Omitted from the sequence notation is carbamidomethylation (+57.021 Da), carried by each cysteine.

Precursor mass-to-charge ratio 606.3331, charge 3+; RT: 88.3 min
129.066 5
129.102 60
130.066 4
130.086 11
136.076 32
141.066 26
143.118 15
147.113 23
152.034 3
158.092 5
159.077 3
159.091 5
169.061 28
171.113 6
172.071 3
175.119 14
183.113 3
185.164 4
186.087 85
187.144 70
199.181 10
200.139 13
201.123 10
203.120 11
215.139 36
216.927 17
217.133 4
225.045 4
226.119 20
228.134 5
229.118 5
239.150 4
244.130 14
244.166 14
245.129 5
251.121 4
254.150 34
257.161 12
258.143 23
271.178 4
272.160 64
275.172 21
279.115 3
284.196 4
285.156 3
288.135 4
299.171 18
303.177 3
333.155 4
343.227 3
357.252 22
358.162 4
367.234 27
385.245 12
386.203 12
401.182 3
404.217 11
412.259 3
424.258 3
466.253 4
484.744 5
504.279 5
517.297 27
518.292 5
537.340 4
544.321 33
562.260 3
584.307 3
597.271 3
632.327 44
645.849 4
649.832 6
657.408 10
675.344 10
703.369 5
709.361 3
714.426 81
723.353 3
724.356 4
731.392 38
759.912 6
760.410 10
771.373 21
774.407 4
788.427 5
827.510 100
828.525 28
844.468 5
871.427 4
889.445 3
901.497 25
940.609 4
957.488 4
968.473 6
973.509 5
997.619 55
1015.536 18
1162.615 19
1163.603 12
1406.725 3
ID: ANIIDKFNGLVDLEQK
Match confidence: almost certain, 99%
Modifications: none | Elemental formula: C81H133N21O26 | Theoretical neutral mass: 1815.9731 Da | Precursor mass error: +2.4 ppm | Backbone bonds with an ion: 14 of 15 | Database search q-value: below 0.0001 | Neutral mass: 1815.977 Da | Residues the ladder does not order: A1-N2
Fragment ions: {"b2": 186.087, "y1-H2O": 129.102, "y5": 632.327, "y6": 731.392, "b2-NH3": 169.061, "y4": 517.297, "y8": 901.497, "y2-NH3": 258.143, "y1": 147.113, "y2": 275.172, "y10": 1162.615, "b3": 299.171, "y9": 1015.536, "y3-H2O": 386.203, "y2-H2O": 257.161, "y1-NH3": 130.086, "y3": 404.217, "y13^2": 759.912, "y12^2": 703.369, "a2": 158.092, "int. IDKF": 504.279, "b9": 973.509, "y7": 844.468, "a3": 271.178, "int. DLE": 358.162, "y11^2": 645.849, "b4": 412.259, "int. NGL": 285.156}
Looks chimeric with: TLGIIGLGAIGAR (2+, m/z 606.38): y1 175.119, b2 215.139, b3 272.160, y3 303.177, b4 385.245, y6 544.321, y7 657.408, y8 714.426, y9 827.510, y11 997.619

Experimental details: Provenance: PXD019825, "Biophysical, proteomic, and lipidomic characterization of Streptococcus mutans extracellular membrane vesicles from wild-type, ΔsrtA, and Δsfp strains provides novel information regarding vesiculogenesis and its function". Derived from Streptococcus mutans serotype C. enzyme=trypsin. Data acquired on Q Exactive HF.